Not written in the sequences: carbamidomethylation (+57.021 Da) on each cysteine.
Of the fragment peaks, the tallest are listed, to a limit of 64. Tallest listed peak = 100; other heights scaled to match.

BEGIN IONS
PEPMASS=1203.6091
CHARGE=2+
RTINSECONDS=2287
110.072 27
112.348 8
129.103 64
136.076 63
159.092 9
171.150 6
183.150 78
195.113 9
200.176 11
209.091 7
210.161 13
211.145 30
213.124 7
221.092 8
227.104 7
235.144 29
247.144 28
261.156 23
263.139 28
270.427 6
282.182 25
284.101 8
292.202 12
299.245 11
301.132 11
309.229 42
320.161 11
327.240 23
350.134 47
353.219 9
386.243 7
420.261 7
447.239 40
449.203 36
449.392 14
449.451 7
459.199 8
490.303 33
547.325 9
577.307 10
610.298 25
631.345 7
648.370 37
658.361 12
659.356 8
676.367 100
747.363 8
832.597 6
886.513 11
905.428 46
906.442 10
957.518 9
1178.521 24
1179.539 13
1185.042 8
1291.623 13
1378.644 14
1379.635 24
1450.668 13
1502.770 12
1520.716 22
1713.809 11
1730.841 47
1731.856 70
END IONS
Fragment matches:
261.16 y2 +NK
447.24 y3 +W
610.30 y4 +Y
747.36 y5 +H
905.43 y7 +GT
1178.52 y10 +GTD
1291.62 y11 +L
1378.64 y12 +S
1520.72 y14 +AA
1730.84 y16 +PI
327.24 b3 +KVV
490.30 b4 +Y
547.33 b5 +G
676.37 b6 +E
886.51 b8 +PI
129.10 y1-H2O
1713.81 y16-NH3
210.16 b2-H2O
211.15 b2-NH3
309.23 b3-H2O
658.36 b6-H2O
200.18 a2
299.25 a3
648.37 a6
209.09 EP-H2O internal
221.09 YG internal
227.10 EP internal
235.14 VY-CO internal
263.14 VY internal
282.18 PIA internal
301.13 HY internal
320.16 VYG internal
350.13 YGE internal
353.22 PIAA internal
449.20 VYGE internal
459.20 GTHY internal
110.07 H immonium
136.08 Y immonium
159.09 W immonium
1731.86 y16 isotope
Rank 1: KVVYGEPIAASLGTDGTHYWNK
Match confidence: 99%
Theoretical neutral mass: 2405.2016 Da
Mass error: +0.9 ppm
Protein match: Dihydropyrimidinase (DPYS, Q14117)
Measured neutral mass: 2405.204 Da

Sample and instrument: The sample analysed here came from Homo sapiens. MS/MS fragmentation: HCD.